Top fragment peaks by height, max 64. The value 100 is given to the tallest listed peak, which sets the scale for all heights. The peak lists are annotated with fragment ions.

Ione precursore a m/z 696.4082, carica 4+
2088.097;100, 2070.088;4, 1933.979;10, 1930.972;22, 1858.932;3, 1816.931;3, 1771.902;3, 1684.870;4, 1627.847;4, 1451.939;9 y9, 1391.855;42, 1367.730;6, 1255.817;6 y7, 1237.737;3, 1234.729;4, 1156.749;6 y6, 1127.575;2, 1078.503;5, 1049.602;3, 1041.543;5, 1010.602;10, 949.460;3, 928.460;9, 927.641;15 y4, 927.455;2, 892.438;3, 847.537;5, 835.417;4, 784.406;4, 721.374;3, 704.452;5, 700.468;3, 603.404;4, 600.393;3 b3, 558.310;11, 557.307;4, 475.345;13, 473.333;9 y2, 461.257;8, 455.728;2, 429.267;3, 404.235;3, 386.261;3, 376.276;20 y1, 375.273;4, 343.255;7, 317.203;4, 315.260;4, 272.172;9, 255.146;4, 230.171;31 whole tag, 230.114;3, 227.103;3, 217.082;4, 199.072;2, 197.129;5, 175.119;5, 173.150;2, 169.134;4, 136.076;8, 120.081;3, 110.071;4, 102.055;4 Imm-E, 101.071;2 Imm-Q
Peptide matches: {"IK(+229.16)ELNNTC(+57.02)EPVVTQPK(+229.16)PK(+229.16)": "strong"}
Modified residues: a TMT 6/10/11-plex tag on K2, carbamidomethylation on C8, a TMT 6/10/11-plex tag on K16 and a TMT 6/10/11-plex tag on K18
Theoretical neutral mass: 2781.6031 Da
Precursor error: +0.2 ppm
Source protein: Heat shock protein 105 kDa (HSPH1, Q92598)
Location: 789-806
Species: Homo sapiens
Measured neutral mass: 2781.604 Da
Residues the ladder does not order: I1-E3, L4-E9, P10-V11, T13-Q14, P15-K16

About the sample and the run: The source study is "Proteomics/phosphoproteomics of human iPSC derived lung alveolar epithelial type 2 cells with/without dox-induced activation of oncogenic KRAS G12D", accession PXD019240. Sample organism: Homo sapiens. The sample: strain: iPSC line with NKX2-1 GFP and SFTPC tdTomato reporters; material: iPSC-derived alveolar epithelial type 2 cells; genotype: doxycycline-inducible KRAS G12D in AAVS1; extract: whole proteome; tmt mix: doxycycline vs vehicle. Proteolysis was carried out with trypsin. The experiment used Q Exactive HF-X as its mass spectrometer. Charge deconvolution was applied to those fragments whose charge was readable.